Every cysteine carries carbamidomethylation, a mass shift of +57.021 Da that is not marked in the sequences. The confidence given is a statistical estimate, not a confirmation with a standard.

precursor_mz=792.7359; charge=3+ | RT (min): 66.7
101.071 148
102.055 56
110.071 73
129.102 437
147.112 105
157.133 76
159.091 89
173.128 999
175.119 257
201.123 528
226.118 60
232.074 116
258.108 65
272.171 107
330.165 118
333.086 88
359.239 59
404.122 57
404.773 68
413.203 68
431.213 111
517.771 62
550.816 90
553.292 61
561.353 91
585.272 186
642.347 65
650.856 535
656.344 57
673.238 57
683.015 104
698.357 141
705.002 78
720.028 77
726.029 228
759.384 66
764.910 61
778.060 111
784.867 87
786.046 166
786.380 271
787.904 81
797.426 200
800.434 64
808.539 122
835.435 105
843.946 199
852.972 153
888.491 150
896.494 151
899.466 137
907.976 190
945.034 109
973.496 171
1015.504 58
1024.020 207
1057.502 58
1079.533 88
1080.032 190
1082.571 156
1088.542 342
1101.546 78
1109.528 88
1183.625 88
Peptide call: TVETMQSALDAEVRSRNEAIR
Assignment confidence: confident, 99%
Other candidates: -
PTMs: none
Formula: C96H166N32O36S
Bonds covered: 11 of 20
Source protein: Myosin-3 (MYH3, P11055)
Position in protein: 1594-1614
Measured neutral mass: 2375.186 Da
Order taken from the database: T1-V2, L9-D10, A11-E12, V13-E18, A19-I20
Assigned peaks:
101.071 148 Q immonium
102.055 56 E immonium
110.071 73 unassigned
129.102 437 unassigned
147.112 105 unassigned
157.133 76 unassigned
159.091 89 unassigned
173.128 999 a2
175.119 257 y1
201.123 528 b2
226.118 60 unassigned
232.074 116 unassigned
258.108 65 unassigned
272.171 107 unassigned
330.165 118 b3
333.086 88 unassigned
359.239 59 y3
404.122 57 unassigned
404.773 68 unassigned
413.203 68 b4-H2O
431.213 111 b4
517.771 62 unassigned
550.816 90 y9^2
553.292 61 unassigned
561.353 91 unassigned
585.272 186 unassigned
642.347 65 y11-NH3^2
650.856 535 y11^2
656.344 57 unassigned
673.238 57 unassigned
683.015 104 y18^3
698.357 141 unassigned
705.002 78 unassigned
720.028 77 unassigned
726.029 228 y19^3
759.384 66 unassigned
764.910 61 y13^2
778.060 111 unassigned
784.867 87 unassigned
786.046 166 unassigned
786.380 271 unassigned
787.904 81 unassigned
797.426 200 unassigned
800.434 64 y14^2
808.539 122 unassigned
835.435 105 y15-NH3^2
843.946 199 y15^2
852.972 153 unassigned
888.491 150 unassigned
896.494 151 unassigned
899.466 137 y16-NH3^2
907.976 190 y16^2
945.034 109 unassigned
973.496 171 y17^2
1015.504 58 y18-NH3^2
1024.020 207 y18^2
1057.502 58 unassigned
1079.533 88 y19-H2O^2
1080.032 190 y19-NH3^2
1082.571 156 unassigned
1088.542 342 y19^2
1101.546 78 b20^2
1109.528 88 unassigned
1183.625 88 unassigned

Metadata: The analysed material came from Homo sapiens. The digest was prepared with trypsin. Fragmentation used: HCD.